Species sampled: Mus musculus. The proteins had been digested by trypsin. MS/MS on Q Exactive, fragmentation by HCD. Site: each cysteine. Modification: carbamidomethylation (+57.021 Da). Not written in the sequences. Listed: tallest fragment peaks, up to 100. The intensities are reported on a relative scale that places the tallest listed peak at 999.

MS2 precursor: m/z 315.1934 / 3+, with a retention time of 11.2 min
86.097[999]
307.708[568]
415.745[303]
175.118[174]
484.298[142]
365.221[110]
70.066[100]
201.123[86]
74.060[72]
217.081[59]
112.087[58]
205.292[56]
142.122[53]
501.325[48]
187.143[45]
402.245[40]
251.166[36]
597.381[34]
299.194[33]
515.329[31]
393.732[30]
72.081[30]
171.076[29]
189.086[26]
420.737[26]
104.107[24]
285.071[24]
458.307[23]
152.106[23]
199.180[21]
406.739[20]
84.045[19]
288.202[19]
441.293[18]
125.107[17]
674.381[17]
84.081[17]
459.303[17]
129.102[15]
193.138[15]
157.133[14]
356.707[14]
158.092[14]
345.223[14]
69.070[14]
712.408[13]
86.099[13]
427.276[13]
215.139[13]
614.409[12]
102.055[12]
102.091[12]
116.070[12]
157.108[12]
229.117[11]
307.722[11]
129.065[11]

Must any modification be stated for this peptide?
Modifications to report: none.

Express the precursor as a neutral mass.
It is 942.558 Da, since (m/z − 1.00728) × 3 gives that value.

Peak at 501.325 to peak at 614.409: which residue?
The residue matching the gap of 113.084 is leucine or isoleucine (L/I), residue mass 113.084.

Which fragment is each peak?
y1 +R at 175.118, y4 +GIR at 501.325, y4(2+) at 251.166, y5 +I at 614.409, y5(2+) at 307.708, y6(2+) +D at 365.221, y7(2+) +T at 415.745, b2 +LT at 215.139, y1-H2O at 157.108, y1-NH3 at 158.092, y3-NH3 at 427.276, y4-NH3 at 484.298, y5-NH3 at 597.381, y5-NH3(2+) at 299.194, y6-NH3 at 712.408, y6-NH3(2+) at 356.707, y7-H2O(2+) at 406.739, a2 at 187.143, internal-TD-CO at 189.086, internal-DI-CO at 201.123, internal-TD at 217.081, internal-DI at 229.117, imm. T at 74.060, imm. L/I at 86.097, imm. R-NH3 at 112.087

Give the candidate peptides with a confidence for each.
{"LTDIGIRR": "very strong"}

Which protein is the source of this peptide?
Long-chain specific acyl-CoA dehydrogenase, mitochondrial (Acadl, A0A0R4J083), residues 44 to 51.